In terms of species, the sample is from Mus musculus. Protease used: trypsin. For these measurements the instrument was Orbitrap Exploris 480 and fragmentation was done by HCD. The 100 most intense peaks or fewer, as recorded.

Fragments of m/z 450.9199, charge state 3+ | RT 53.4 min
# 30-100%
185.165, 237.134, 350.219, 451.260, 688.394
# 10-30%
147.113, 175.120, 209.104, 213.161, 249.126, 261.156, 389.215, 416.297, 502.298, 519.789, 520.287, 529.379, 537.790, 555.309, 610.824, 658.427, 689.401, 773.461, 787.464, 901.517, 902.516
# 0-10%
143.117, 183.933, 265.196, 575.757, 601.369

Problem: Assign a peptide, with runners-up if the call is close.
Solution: LQAHGADELLKR (99%)

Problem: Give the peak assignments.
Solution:
175.120 y1
265.196 y4++
416.297 y3
519.789 y9++
529.379 y4
555.309 y10++
610.824 y11-NH3++
658.427 y5
773.461 y6
901.517 y8
902.516 y8 13C